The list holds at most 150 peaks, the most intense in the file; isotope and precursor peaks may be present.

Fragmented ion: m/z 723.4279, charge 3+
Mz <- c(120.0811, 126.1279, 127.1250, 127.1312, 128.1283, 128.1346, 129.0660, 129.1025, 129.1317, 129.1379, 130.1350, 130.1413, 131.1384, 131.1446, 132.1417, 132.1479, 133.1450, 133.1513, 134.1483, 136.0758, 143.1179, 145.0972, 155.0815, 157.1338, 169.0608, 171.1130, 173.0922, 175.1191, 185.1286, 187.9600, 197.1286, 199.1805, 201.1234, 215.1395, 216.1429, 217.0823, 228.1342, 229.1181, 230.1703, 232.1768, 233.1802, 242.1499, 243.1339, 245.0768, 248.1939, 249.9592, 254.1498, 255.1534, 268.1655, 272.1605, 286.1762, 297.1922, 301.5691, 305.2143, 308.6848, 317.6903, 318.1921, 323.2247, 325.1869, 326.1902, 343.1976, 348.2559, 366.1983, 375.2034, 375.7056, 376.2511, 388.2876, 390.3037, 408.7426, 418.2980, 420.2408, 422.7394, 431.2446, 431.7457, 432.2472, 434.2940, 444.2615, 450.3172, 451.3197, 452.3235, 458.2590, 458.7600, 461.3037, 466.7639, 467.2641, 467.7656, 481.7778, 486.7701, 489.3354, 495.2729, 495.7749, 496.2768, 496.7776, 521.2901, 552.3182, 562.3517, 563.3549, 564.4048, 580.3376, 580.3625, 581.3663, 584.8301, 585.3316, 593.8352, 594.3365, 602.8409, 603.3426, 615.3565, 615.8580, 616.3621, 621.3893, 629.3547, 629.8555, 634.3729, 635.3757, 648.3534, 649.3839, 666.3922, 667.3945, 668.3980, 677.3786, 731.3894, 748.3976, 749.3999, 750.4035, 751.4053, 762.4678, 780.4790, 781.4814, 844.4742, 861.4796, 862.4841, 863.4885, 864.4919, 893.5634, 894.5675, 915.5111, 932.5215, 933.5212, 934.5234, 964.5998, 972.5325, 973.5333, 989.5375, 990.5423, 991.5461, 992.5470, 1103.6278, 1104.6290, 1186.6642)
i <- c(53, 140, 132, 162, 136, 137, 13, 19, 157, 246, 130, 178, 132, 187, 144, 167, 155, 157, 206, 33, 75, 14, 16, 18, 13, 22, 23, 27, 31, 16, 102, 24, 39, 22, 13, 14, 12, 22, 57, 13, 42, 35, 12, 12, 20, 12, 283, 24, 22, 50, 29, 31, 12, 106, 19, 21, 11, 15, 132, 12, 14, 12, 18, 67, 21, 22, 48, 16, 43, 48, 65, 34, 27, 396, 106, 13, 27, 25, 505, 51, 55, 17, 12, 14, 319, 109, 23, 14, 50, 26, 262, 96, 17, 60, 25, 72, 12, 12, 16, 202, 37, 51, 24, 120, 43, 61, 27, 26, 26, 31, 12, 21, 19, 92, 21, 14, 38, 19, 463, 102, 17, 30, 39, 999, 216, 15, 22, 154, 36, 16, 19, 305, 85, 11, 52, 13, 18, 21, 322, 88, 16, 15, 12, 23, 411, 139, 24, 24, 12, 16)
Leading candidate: (tmtpro)-DTLDLAGLTALLSEK(tmtpro), probability 0.99
Formula: C84[13C]14H168N18[15N]4O31
Precursor mass error: +1.0 ppm
Share of listed intensity explained: 72%
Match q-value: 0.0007
From protein: CST complex subunit STN1 (Stn1, Q6AYD2)
Position in protein: 207-221
Taxon: Rattus norvegicus
Precursor neutral mass: 2167.262 Da
Fragment matches: reporter = 126.1279 | reporter = 127.1250 | reporter = 127.1312 | reporter = 128.1283 | reporter = 128.1346 | internal-AG = 129.0660 | reporter = 129.1317 | reporter = 129.1379 | reporter = 130.1350 | reporter = 130.1413 | reporter = 131.1384 | reporter = 131.1446 | reporter = 132.1417 | reporter = 132.1479 | reporter = 133.1450 | reporter = 133.1513 | reporter = 134.1483 | internal-GL-28 = 143.1179 | internal-TA-28 = 145.0972 | internal-TA-18 = 155.0815 | internal-LA-28 = 157.1338 | internal-GL = 171.1130 | internal-TA = 173.0922 | internal-LA = 185.1286 | internal-TL-18 = 197.1286 | internal-LS = 201.1234 | internal-TL = 215.1395 | internal-SE = 217.0823 | internal-LD = 229.1181 | internal-LAG = 242.1499 | internal-GLT-18 = 254.1498 | internal-GLT-18 iso1 = 255.1534 | internal-LTA-18 = 268.1655 | internal-GLT = 272.1605 | internal-LTA = 286.1762 | intact tag = 305.2143 | internal-AGLT = 343.1976 | b(1) = 420.2408 | y(1)-17 = 434.2940 | y(1) = 451.3197 | y(1) iso1 = 452.3235 | b(2) = 521.2901 | y(2)-18 = 562.3517 | y(2)-18 iso1 = 563.3549 | y(2) = 580.3625 | y(2) iso1 = 581.3663 | b(3)-18 = 616.3621 | b(3) = 634.3729 | b(3) iso1 = 635.3757 | y(3)-18 = 649.3839 | y(3) = 667.3945 | y(3) iso1 = 668.3980 | b(4)-18 = 731.3894 | b(4) = 749.3999 | b(4) iso1 = 750.4035 | b(4) iso2 = 751.4053 | y(4)-18 = 762.4678 | y(4) = 780.4790 | y(4) iso1 = 781.4814 | b(5)-18 = 844.4742 | b(5) = 862.4841 | b(5) iso1 = 863.4885 | b(5) iso2 = 864.4919 | y(5) = 893.5634 | y(5) iso1 = 894.5675 | b(6)-18 = 915.5111 | b(6) = 933.5212 | b(6) iso1 = 934.5234 | y(6) = 964.5998 | b(7)-18 = 972.5325 | b(7)-18 iso1 = 973.5333 | b(7) = 990.5423 | b(7) iso1 = 991.5461 | b(7) iso2 = 992.5470 | b(8) = 1103.6278 | b(8) iso1 = 1104.6290 | b(9)-18 = 1186.6642

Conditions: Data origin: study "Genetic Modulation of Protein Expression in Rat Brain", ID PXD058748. The sample was prepared from Rattus norvegicus. Sample conditions: material: whole brain. The proteins were cleaved with trypsin. The spectra come from Orbitrap Fusion, and fragmentation was by HCD.